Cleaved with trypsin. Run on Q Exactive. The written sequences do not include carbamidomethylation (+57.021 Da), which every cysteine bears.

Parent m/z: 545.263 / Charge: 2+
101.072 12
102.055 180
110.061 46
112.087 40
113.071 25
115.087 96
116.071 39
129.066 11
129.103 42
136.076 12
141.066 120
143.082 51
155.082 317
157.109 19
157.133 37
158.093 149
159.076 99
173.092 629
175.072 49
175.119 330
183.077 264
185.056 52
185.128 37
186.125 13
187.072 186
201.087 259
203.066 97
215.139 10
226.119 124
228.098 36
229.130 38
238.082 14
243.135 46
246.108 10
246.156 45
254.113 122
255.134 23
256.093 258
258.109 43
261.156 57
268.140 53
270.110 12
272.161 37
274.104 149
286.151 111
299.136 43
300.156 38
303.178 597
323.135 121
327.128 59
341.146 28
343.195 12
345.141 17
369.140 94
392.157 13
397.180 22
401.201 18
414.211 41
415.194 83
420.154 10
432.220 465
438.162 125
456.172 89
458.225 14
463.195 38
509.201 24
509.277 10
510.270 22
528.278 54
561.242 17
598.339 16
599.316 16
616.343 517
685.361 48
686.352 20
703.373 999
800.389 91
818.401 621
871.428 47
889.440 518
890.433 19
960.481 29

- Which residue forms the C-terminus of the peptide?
  Arginine, written R.

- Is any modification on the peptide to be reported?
  No, nothing to report.

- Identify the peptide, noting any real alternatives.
  EAADSALEGAR
Chance of being right: 0.99

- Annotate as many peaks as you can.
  {"int. GA-28": 101.072, "a1": 102.055, "immonium R-17": 112.087, "int. AA-28": 115.087, "int. GA": 129.066, "int. SA-18": 141.066, "int. AA": 143.082, "y1-18": 157.109, "int. AL-28": 157.133, "y1-17": 158.093, "int. SA": 159.076, "a2": 173.092, "int. DS-28": 175.072, "y1": 175.119, "b2-18": 183.077, "int. DS-18": 185.056, "int. AL": 185.128, "int. AD": 187.072, "b2": 201.087, "int. DS": 203.066, "int. LE-28": 215.139, "y2-17": 229.130, "int. LE": 243.135, "y2": 246.156, "b3-18": 254.113, "int. ADS-18": 256.093, "int. AAD": 258.109, "int. SAL": 272.161, "int. ADS": 274.104, "y3-17": 286.151, "int. LEG": 300.156, "y3": 303.178, "int. AADS": 345.141, "b4-18": 369.140, "int. SALE": 401.201, "y4-18": 414.211, "y4-17": 415.194, "y4": 432.220, "b5-18": 456.172, "y5-17": 528.278, "y6-17": 599.316, "y6": 616.343, "y7-18": 685.361, "y7-17": 686.352, "y7": 703.373, "y8-18": 800.389, "y8": 818.401, "y9-18": 871.428, "y9": 889.440, "y10": 960.481}

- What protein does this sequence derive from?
  Tyrosine--tRNA ligase (tyrS, A0A0B7H1I0, Treponema phagedenis), residues 303 to 313.

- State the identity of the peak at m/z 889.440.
  At m/z 889.440: y9, corresponding to the last 9 residues (ADSALEGAR), charge 1+.

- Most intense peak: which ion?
  Ion: y7. m/z: 703.373. Corresponds to the last 7 residues (SALEGAR), charge 1+.